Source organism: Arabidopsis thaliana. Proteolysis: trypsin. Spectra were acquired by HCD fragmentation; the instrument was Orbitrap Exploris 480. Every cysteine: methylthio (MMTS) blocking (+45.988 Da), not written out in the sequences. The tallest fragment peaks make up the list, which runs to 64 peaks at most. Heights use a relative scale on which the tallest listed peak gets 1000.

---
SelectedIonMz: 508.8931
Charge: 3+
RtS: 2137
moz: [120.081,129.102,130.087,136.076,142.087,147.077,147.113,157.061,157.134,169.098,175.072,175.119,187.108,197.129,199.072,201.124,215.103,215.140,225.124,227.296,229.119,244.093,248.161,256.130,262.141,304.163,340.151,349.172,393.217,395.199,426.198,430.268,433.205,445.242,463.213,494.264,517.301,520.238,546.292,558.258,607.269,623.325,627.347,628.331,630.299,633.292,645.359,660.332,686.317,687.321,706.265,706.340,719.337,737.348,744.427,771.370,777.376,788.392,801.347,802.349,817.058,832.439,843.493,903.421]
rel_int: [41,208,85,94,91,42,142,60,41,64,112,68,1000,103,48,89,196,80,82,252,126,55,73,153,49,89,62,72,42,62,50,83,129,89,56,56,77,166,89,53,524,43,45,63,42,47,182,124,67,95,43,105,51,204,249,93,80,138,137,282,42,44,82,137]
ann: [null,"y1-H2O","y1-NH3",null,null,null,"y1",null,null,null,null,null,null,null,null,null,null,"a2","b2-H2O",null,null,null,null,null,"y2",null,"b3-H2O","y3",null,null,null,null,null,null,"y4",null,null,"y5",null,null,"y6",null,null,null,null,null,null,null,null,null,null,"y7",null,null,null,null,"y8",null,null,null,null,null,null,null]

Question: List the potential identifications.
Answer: ELDSSSEAVSGNSDK
Confidence in the match: confident, 99%

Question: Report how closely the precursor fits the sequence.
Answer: The error is -0.8 ppm, given a calculated m/z of 508.8935.